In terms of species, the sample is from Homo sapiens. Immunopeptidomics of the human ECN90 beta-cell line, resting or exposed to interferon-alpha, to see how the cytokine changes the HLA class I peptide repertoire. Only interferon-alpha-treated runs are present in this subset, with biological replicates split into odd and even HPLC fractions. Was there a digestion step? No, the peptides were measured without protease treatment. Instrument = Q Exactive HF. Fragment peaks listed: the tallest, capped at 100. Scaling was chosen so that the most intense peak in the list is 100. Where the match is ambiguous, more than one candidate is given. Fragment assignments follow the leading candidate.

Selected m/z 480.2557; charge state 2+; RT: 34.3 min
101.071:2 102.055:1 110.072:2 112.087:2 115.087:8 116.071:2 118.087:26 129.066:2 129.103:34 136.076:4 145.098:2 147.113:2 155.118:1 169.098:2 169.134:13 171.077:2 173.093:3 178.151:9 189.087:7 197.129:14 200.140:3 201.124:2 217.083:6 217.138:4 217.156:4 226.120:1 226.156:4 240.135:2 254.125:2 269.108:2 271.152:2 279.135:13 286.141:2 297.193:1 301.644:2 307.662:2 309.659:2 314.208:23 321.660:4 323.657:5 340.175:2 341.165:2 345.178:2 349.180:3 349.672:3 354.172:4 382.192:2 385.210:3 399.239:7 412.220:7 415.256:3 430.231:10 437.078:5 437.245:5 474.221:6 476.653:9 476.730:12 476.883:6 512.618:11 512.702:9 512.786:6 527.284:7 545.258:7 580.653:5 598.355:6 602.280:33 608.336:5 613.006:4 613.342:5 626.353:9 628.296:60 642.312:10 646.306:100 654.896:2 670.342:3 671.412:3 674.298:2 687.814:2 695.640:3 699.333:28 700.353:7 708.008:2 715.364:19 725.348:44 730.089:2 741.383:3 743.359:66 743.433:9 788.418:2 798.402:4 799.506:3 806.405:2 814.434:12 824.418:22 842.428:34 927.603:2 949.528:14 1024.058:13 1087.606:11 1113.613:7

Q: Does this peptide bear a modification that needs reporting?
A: No, nothing to report.

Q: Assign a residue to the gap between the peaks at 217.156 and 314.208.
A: The residue matching the gap of 97.052 is proline (P), residue mass 97.053.

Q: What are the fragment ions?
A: 118.09 is y1 | 217.16 is y2 | 314.21 is y3 | 415.26 is y4 | 743.43 is y7 | 217.08 is b2 | 345.18 is b3 | 474.22 is b4 | 545.26 is b5 | 646.31 is b6 | 323.66 is b6++ | 743.36 is b7 | 842.43 is b8 | 628.30 is b6-H2O | 725.35 is b7-H2O | 824.42 is b8-H2O | 189.09 is a2 | 715.36 is a7 | 814.43 is a8 | 145.10 is internal AT-CO | 169.13 is internal PV-CO | 173.09 is internal AT | 197.13 is internal PV | 430.23 is internal KEAT | 102.06 is imm E

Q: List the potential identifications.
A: SEKEATPVV
ID confidence: 99%
Alternative assignments: none